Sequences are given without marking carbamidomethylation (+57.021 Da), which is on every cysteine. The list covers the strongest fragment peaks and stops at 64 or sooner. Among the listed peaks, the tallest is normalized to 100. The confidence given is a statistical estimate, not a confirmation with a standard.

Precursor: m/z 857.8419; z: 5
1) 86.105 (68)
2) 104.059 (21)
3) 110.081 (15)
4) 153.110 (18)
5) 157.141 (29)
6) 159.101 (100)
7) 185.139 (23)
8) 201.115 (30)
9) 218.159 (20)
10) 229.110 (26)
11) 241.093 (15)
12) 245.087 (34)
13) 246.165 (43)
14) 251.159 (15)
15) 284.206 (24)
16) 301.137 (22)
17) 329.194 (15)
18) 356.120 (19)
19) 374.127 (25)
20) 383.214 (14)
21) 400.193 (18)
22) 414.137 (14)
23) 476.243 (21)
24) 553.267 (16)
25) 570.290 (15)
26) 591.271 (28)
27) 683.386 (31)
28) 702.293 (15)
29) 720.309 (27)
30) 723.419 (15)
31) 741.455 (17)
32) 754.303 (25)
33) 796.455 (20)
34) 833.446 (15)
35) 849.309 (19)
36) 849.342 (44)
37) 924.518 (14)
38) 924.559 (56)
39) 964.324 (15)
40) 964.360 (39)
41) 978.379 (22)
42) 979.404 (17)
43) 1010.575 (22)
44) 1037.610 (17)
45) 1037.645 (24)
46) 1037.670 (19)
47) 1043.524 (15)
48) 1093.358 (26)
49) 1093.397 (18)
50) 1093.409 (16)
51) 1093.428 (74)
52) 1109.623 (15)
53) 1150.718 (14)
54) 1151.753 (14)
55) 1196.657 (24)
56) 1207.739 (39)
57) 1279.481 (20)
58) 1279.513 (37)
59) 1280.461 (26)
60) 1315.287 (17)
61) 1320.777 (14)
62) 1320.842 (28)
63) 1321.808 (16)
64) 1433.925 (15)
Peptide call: AIVDGNLKLILGLIWTLILHYSISMPMWDEEEDEEAK, strong, 90%
Monoisotopic mass: 4284.1738 Da; Matched intensity: 30%; Bond coverage: 16 of 36; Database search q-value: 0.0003; From protein: Filamin-A (FLNA, P21333); Residues: 128-164; Species: Homo sapiens; Precursor neutral mass: 4284.173 Da; Stretches of unproven order: A1-N6, K8-L9, W15-M25, P26-M27, E34-K37
Ion assignments:
y4 476.24
y5 591.27
y6 720.31
y7 849.34
y8 978.38
y9 1093.41
y10 1279.48
y12^2 754.30
b6 570.29
b7 683.39
b9 924.56
b10 1037.65
b11 1150.72
b12 1207.74
b13 1320.84
b14 1433.93
y6-H2O 702.29
b6-NH3 553.27
b24-H2O^2 1315.29

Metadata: Sample organism: Homo sapiens. Protease for the digest: trypsin. MS/MS acquired on TripleTOF 5600.